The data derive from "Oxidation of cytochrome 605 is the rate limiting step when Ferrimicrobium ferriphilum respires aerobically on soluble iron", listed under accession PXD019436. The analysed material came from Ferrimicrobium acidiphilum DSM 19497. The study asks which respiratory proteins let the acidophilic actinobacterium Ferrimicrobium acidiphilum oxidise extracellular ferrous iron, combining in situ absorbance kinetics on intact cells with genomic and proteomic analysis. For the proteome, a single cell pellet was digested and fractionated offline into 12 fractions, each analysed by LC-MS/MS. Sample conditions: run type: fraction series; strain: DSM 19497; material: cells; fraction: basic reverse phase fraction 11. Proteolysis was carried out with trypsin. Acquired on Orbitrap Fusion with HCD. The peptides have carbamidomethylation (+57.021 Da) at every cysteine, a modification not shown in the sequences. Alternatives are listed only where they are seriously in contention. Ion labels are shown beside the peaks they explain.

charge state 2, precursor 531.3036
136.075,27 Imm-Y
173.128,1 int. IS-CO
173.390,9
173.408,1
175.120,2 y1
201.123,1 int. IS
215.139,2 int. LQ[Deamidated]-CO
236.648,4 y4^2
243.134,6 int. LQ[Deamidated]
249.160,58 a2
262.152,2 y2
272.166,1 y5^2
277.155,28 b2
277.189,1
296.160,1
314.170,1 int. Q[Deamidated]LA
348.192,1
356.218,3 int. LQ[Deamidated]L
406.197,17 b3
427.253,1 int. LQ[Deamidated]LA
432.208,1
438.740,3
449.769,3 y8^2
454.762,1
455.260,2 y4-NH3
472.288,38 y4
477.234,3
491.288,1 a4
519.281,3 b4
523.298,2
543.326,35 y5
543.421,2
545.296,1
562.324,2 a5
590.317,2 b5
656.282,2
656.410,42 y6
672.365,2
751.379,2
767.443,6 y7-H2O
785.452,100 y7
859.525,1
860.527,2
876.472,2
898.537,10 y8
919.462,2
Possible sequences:
- YLQ[Deamidated]LAPISR: 99%
Mods: deamidation on Q3
Error: +0.9 ppm
Explained intensity: 91%
Cleavages seen: 7 of 8
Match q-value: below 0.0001
Protein match: Probable acetyl-CoA acetyltransferase (FEAC_16510, A0A0D8FTW0)
Position in protein: 164-172
Taxon: Ferrimicrobium acidiphilum
Neutral mass: 1060.593 Da
Residues whose order the peaks leave open: P6-I7